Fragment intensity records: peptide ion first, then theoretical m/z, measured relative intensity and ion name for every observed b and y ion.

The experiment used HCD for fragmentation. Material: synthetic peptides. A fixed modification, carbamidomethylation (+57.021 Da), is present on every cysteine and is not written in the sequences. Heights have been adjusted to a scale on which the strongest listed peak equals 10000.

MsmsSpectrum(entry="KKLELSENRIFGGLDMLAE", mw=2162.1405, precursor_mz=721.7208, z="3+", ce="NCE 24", mz=[129.1022,148.0604,219.0975,257.1972,332.1816,499.3239,549.8170,606.3589,611.3184,612.4079,679.8932,708.4039,736.9146,793.4567,805.3760,850.9702,916.4904,973.0324,1008.5510], I=[817,4856,5718,76,595,78,97,206,899,190,446,196,154,731,92,5439,10000,8960,4011], label=["b2 2+","y1","y2","b2","y3","b4","b9 2+","b10 2+","y11 2+","b5","b11 2+","b12 2+","b13 2+","b14 2+","y8","b15 2+","b16 2+","b17 2+","b18 2+"])

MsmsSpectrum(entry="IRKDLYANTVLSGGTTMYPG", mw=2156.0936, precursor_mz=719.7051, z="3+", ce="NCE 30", mz=[173.0921,336.1554,538.2984,587.8326,644.3746,687.8906,716.4014,744.9121,789.4617,795.4359,845.9598,911.4800,1075.5895,1174.6578,1287.7419], I=[10000,1536,140,275,303,356,239,313,151,530,645,489,196,386,312], label=["y2","y3","b9 2+","b10 2+","b11 2+","b12 2+","b13 2+","b14 2+","b6","b15 2+","b16 2+","b17 2+","b9","b10","b11"])

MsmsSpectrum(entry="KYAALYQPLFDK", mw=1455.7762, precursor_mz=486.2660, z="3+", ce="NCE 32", mz=[147.1128,261.6497,262.1397,292.1656,310.1761,355.6972,363.2027,374.2054,409.2082,419.7265,434.2398,468.2529,522.2922,547.3239,619.3450,710.3872,747.4036,838.4457,910.4669,1023.5510], I=[1279,20,2462,344,1993,114,580,123,5005,23,1854,87,1995,9355,10000,2571,157,311,133,24], label=["y1","y4 2+","y2","b2","y5 2+","b6 2+","b3","y6 2+","y3","b7 2+","b4","b8 2+","y4","b5","y5","b6","y6","b7","y7","y8"])

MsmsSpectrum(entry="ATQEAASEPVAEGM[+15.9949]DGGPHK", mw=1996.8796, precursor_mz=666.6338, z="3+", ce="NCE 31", mz=[147.1128,173.0921,301.1506,381.2245,407.6793,430.1932,438.2459,472.2005,495.2674,501.2303,507.7191,557.2533,572.2675,605.7797,610.2944,670.3010,713.8170,749.3356,757.3298,784.8541,788.3421,814.3512,849.3754,913.4047,943.3938,1014.4309,1113.4994,1210.5521], I=[2815,2595,925,410,767,1550,329,437,1641,712,1210,388,817,10000,1205,939,1708,1769,879,1771,766,3110,782,586,2056,3662,690,3062], label=["y1","b2","b3","y3","y8 2+","b4","y4","y9 2+","y5","b5","y10 2+","y11 2+","b6","y12 2+","y6","y13 2+","y14 2+","y15 2+","y7","y16 2+","b8","y8","y17 2+","y18 2+","y9","y10","y11","y12"])

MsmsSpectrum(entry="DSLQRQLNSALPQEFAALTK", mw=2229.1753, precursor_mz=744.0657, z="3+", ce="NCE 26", mz=[147.1128,203.0663,248.1605,361.2445,364.6879,421.2299,432.2816,478.2514,502.7742,521.7675,557.2860,559.3162,613.8280,638.3508,650.3872,726.3837,728.3686,779.4298,841.4526,893.9941,907.4883,955.4955,958.0234,1004.5411,1042.5276,1042.5422,1113.5647,1117.6252,1188.6624,1226.6488,1275.6943], I=[237,80,259,77,52,181,228,454,8394,1224,2249,840,632,179,446,191,217,756,527,78,529,372,111,10000,198,198,2434,774,196,3308,169], label=["y1","b2","y2","y3","b6 2+","b7 2+","y4","b8 2+","y9 2+","b9 2+","b10 2+","y10 2+","b11 2+","y12 2+","y6","b13 2+","b6","y7","b7","y16 2+","y8","b8","y17 2+","y9","b9","b19 2+","b10","y10","y11","b11","y12"])

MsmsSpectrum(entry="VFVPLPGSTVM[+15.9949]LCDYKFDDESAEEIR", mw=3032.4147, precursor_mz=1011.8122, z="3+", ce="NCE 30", mz=[175.1190,247.1441,288.2030,346.2125,417.2456,546.2882,617.3253,704.3574,751.3439,833.4000,948.4269,1063.4539,1191.0172,1209.0557,1210.5222,1239.5436,1344.6121,1501.6805], I=[660,10000,1604,1100,441,512,463,544,368,1370,2076,1320,495,621,1971,4158,582,1160], label=["y1","b2","y2","b3","y3","y4","y5","y6","y12 2+","y7","y8","y9","y20 2+","b21 2+","y10","y21 2+","y23 2+","y12"])

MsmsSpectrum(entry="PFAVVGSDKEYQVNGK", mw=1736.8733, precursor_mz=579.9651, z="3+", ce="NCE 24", mz=[147.1128,204.1343,245.1284,316.1656,318.1772,415.2340,417.2456,483.2562,514.3024,515.7639,545.3042,584.2856,612.7964,661.3248,662.3306,708.3675,711.8648,747.3834,773.3828,820.9175,837.4101,1224.5854], I=[468,351,2764,2109,602,1774,446,531,861,412,270,277,2483,315,4802,790,2969,10000,294,4834,446,330], label=["y1","y2","b2","b3","y3","b4","y4","y8 2+","b5","b10 2+","y5","y10 2+","y11 2+","b12 2+","y12 2+","y6","y13 2+","y14 2+","b8","y15 2+","y7","y11"])

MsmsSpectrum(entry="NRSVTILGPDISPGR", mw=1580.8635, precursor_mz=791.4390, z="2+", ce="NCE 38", mz=[175.1190,271.1513,329.1932,358.1833,416.2252,529.3093,671.3835,741.3890,784.4676,798.4105,841.4890,911.4945,1024.5786,1053.5687,1125.6262,1224.6947,1253.6848,1311.7267], I=[3879,1608,1816,1368,1110,10000,903,895,1262,2710,1420,2344,1023,6812,2068,665,883,2222], label=["y1","b2","y3","b3","y4","y5","b6","y7","b7","y8","b8","y9","y10","b10","y11","y12","b12","y13"])

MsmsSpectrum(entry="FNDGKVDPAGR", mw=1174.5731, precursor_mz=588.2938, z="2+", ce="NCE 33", mz=[175.1190,232.1404,262.1186,303.1775,371.7140,377.1456,400.2247,400.2303,434.1670,457.7382,514.7596,515.2573,562.2620,614.3256,661.3304,742.4206,776.3574,799.4421,914.4690,1001.4687,1028.5120], I=[382,170,919,101,189,656,10000,10000,251,1002,1425,2329,348,2727,419,469,1573,1259,1138,54,104], label=["y1","y2","b2","y3","y7 2+","b3","y8 2+","y4","b4","y9 2+","y10 2+","y5","b5","y6","b6","y7","b7","y8","y9","b10","y10"])

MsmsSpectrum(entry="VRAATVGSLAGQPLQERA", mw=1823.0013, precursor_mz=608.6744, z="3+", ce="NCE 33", mz=[246.1561,328.1979,357.2007,371.7140,375.1987,428.2560,463.7745,492.2853,499.2987,503.2572,556.3146,585.3173,598.3671,616.3413,655.3886,713.3940,725.4122,742.4206,841.4526,855.5047,898.4741,926.5418,969.5112,983.5632,1111.6218], I=[504,132,2277,261,493,406,399,137,412,1433,191,155,535,1127,959,10000,784,3308,683,2515,2837,804,1602,814,900], label=["y2","b7 2+","y6 2+","b8 2+","y3","b9 2+","b10 2+","b11 2+","b5","y4","b12 2+","y11 2+","b6","y5","b7","y6","b15 2+","b8","y7","b9","y8","b10","y9","b11","b12"])

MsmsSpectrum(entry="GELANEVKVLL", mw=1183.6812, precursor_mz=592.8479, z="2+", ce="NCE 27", mz=[132.1019,187.0713,245.1860,300.1554,344.2544,371.1925,407.7553,421.2243,470.7585,472.3493,485.2354,499.8159,527.3006,571.4178,614.2780,700.4603,713.3464,814.5033,841.4414,885.5404,940.5098,998.6245,1053.5939], I=[2913,3118,3350,4792,298,1527,434,1025,1055,2186,317,1289,945,2196,779,1586,1356,4832,2004,3840,10000,884,3076], label=["y1","b2","y2","b3","y3","b4","y7 2+","b8 2+","b9 2+","y4","b5","y9 2+","b10 2+","y5","b6","y6","b7","y7","b8","y8","b9","y9","b10"])

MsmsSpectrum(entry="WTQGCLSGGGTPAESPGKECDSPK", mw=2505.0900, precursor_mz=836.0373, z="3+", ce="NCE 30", mz=[244.1656,288.1343,331.1976,416.1928,509.2371,552.7531,701.3194,735.2978,780.3539,808.8647,837.3754,880.8914,937.4335,1017.4488,1017.4670,1045.9595,1104.4990,1109.9888,1233.5416,1401.6315], I=[2225,8413,3767,1589,1696,1785,8140,1755,1050,1906,6738,10000,3728,7871,7871,6401,3657,3225,1389,6230], label=["y2","b2","y3","b3","y9 2+","y10 2+","y13 2+","y6","y15 2+","y16 2+","y17 2+","y18 2+","y19 2+","y20 2+","y9","y21 2+","y10","y22 2+","y11","y13"])